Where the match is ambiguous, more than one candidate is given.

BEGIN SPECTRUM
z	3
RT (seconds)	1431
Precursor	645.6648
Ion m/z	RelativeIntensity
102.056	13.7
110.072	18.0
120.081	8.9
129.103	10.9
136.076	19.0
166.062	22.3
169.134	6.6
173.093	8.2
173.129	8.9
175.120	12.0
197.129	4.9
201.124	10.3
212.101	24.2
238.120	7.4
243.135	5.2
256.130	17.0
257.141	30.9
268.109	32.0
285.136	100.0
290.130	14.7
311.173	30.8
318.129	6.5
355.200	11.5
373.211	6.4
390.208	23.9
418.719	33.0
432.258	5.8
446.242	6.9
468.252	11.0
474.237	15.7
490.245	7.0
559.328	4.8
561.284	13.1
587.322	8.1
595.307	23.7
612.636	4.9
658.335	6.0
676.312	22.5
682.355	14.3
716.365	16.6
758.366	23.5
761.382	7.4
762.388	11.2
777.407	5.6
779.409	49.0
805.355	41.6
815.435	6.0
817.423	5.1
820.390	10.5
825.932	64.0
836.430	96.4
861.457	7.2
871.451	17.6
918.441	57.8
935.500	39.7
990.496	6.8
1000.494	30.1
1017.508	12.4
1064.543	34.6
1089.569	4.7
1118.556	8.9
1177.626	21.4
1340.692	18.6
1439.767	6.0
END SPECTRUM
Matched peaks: b2 at 285.136; y7 at 836.430; y14^2+ at 825.932; y6 at 779.409; y8 at 935.500; y9 at 1064.543; y7^2+ at 418.719; a2 at 257.141; int(PNV) at 311.173; b8 at 1000.494; y6^2+ at 390.208; b5 at 595.307; b6 at 758.366; y10 at 1177.626; immonium Y at 136.076; y11 at 1340.692; immonium H at 110.072; b7 at 871.451; int(PNVYLE) at 716.365; int(PNVY) at 474.237; y5 at 682.355; immonium E at 102.056; y1 at 175.120; y6-NH3 at 762.388; y8^2+ at 468.252; immonium F at 120.081; int(PNVYL) at 587.322; y12 at 1439.767; y3 at 432.258; y13^2+ at 777.407; int(LE) at 243.135; y14-NH3^2+ at 817.423
Sequence: FHPNVYLEVGPSYKER
Certainty: 99%
Chemical formula: C90H131N23O25 | Error: +2.0 ppm | Intensity explained: 66% | Bond coverage: 12 of 15 | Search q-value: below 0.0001 | Protein: Type I secretion outer membrane protein, TolC family (DVU_1013, Q72DB6) | Location: 284-299 | Measured neutral mass: 1933.973 Da | Order taken from the database: F1-H2, S12-Y13, K14-E15

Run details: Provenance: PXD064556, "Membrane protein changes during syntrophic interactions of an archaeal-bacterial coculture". Species listed for the study: Nitratidesulfovibrio vulgaris str. Hildenborough and Methanococcus maripaludis S2. Proteolytic enzyme: trypsin. For these measurements the instrument was Orbitrap Exploris 480 and fragmentation was done by HCD.